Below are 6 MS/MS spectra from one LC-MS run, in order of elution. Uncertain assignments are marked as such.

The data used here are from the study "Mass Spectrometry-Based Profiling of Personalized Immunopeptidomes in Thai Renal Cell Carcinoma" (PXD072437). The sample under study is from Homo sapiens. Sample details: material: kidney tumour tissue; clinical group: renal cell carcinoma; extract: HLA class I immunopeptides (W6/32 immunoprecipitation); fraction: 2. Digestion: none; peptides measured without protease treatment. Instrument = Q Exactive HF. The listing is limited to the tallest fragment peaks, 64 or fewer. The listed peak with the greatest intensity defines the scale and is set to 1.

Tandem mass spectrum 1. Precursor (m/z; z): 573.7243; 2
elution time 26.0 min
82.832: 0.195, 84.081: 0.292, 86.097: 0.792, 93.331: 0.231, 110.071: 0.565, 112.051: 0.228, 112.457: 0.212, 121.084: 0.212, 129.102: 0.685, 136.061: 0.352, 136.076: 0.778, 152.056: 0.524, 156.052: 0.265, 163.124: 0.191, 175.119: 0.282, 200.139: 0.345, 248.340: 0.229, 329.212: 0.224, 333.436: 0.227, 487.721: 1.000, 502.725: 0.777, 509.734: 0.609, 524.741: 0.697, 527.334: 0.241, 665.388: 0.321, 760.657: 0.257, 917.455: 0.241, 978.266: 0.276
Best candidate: unknown

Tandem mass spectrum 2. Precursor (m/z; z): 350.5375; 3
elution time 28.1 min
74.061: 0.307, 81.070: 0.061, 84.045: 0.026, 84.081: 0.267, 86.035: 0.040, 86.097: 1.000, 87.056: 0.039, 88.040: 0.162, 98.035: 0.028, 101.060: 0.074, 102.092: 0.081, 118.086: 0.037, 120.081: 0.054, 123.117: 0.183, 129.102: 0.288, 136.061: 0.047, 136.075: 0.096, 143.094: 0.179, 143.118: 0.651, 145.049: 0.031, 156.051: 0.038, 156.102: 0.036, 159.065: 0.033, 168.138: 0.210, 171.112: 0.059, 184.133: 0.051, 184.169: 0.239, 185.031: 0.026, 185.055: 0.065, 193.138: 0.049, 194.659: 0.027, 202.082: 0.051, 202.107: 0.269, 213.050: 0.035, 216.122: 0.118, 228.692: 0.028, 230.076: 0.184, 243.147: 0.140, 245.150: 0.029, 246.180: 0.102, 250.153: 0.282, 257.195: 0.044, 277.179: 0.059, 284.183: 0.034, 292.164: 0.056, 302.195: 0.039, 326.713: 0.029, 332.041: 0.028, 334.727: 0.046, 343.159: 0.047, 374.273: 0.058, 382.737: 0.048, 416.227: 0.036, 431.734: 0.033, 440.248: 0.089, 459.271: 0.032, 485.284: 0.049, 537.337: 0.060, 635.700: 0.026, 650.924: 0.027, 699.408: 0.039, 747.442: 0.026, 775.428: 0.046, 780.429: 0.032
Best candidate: GLDNLYKKV (prob. 95%)
Modified residues: none
Calculated monoisotopic mass: 1048.5917 Da
Backbone bonds with an ion: 6 of 8
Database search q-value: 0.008
Source protein: Exocyst complex component 1 (EXOC1, Q9NV70)
Taxon: Homo sapiens
Fragment assignments:
- 86.097: L/I immonium
- 143.118: a2
- 84.081: K-NH3 immonium
- 88.040: D immonium
- 246.180: y2
- 136.075: Y immonium
- 440.248: y7^2
- 537.337: y4
- 171.112: b2
- 374.273: y3
- 382.737: y6^2
- 343.159: int(LDN)
- 87.056: N immonium
- 118.086: y1
- 431.734: y7-NH3^2
- 747.442: y6-NH3

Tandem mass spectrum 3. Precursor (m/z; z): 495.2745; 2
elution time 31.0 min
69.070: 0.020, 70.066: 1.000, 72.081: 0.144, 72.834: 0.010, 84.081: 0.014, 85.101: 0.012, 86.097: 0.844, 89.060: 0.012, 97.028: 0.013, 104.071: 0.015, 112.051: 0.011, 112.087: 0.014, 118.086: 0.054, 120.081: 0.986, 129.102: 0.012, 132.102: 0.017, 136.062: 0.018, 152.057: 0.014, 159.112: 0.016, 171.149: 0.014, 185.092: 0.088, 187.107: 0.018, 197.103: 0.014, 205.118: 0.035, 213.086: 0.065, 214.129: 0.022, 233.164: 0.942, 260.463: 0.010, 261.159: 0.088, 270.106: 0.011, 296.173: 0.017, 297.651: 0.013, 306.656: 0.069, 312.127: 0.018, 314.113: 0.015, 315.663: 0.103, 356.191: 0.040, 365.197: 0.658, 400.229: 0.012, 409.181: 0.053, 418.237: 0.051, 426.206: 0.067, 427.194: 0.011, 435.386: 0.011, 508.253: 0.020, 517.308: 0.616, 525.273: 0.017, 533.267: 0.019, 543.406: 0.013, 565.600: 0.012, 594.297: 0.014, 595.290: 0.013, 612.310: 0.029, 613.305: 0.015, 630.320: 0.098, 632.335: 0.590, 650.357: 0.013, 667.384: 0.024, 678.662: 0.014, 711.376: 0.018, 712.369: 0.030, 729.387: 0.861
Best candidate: FIPDGRVSV (prob. 90%)
Modified residues: none
Calculated monoisotopic mass: 988.5342 Da
Backbone bonds with an ion: 5 of 8
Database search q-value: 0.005
Source protein: Thioredoxin-interacting protein (TXNIP, Q9H3M7)
Taxon: Homo sapiens
Fragment assignments:
- 70.066: P immonium
- 120.081: F immonium
- 233.164: a2
- 729.387: y7
- 86.097: L/I immonium
- 365.197: y7^2
- 517.308: y5
- 632.335: y6
- 72.081: V immonium
- 261.159: b2
- 185.092: int(PD-CO)
- 426.206: int(PDGR)
- 213.086: int(PD)
- 118.086: y1
- 356.191: y7-H2O^2
- 205.118: y2
- 612.310: int(PDGRVS)
- 214.129: int(GR)
- 711.376: y7-H2O
- 187.107: y2-H2O
- 525.273: int(PDGRV)
- 112.087: R-NH3 immonium
- 400.229: int(GRVS)
- 270.106: int(PDG)

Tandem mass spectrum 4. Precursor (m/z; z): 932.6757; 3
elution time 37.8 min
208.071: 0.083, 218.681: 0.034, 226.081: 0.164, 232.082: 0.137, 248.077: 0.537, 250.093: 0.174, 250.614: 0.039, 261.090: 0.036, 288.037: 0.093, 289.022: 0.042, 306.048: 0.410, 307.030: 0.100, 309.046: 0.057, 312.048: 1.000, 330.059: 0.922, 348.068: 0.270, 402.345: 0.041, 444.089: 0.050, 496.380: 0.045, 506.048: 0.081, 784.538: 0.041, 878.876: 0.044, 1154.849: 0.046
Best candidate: no peptide assigned

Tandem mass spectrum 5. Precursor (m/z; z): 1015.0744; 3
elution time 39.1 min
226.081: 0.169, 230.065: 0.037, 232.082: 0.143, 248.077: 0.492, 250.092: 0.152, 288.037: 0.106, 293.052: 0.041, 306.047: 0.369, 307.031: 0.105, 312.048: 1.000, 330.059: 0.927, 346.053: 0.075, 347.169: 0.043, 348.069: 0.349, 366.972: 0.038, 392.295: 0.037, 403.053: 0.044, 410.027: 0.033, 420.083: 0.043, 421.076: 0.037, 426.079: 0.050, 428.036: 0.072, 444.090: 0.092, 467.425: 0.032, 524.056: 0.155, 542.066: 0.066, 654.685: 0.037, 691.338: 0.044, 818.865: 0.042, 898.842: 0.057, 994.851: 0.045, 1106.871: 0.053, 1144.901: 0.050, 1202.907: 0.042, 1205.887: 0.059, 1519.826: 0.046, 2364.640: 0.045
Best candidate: no reliable match

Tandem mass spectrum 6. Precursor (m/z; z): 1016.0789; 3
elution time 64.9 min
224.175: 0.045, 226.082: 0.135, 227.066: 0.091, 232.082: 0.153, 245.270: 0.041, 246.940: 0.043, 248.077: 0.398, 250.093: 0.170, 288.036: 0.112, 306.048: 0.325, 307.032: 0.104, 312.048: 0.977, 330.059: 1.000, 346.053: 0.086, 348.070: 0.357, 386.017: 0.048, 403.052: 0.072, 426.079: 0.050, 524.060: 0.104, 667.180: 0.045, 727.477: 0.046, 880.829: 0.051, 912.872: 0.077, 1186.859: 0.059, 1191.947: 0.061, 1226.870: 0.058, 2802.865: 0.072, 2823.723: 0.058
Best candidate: unidentified